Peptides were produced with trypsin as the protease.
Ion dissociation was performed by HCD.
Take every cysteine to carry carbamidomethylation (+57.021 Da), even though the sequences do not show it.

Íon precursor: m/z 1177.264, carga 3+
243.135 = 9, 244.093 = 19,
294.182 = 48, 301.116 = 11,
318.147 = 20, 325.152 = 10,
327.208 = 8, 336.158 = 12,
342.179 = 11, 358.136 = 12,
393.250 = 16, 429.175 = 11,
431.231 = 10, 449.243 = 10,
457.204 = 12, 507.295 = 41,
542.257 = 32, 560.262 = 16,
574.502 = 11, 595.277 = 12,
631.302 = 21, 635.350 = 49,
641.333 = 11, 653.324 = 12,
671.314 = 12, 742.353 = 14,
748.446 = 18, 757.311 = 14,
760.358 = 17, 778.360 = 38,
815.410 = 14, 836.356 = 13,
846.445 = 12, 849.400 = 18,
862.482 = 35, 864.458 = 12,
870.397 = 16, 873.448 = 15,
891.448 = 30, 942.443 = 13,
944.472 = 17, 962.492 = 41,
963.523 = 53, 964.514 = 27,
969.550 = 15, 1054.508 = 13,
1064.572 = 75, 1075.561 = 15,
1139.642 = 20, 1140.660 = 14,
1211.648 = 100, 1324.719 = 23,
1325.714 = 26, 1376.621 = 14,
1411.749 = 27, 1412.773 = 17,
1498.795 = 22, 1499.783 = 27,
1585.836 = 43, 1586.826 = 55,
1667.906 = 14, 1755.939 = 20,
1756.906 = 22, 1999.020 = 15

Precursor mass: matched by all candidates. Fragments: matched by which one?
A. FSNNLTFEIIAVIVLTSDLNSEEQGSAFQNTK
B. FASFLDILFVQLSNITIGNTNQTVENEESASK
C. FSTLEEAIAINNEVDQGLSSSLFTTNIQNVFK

C. Matched b and y fragment ions: 0 for A, 0 for B and 21 for C.

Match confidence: 0.99
Assigned peaks:
- int(LE), 243.135
- int(NE), 244.093
- y2, 294.182
- int(DQG), 301.116
- b3-H2O, 318.147
- b3, 336.158
- int(INN), 342.179
- int(NNE), 358.136
- y3, 393.250
- b4-H2O, 431.231
- b4, 449.243
- int(NNEV), 457.204
- y4, 507.295
- b5-H2O, 560.262
- y5, 635.350
- y6, 748.446
- b7-H2O, 760.358
- b7, 778.360
- y7, 862.482
- b8-H2O, 873.448
- b8, 891.448
- b9-H2O, 944.472
- b9, 962.492
- y8, 963.523
- y9, 1064.572
- b10, 1075.561
- y10, 1211.648
- y11, 1324.719
- y11 M+1, 1325.714
- y12, 1411.749
- y13, 1498.795
- y14, 1585.836
- y14 M+1, 1586.826
- y16, 1755.939
- y18, 1999.020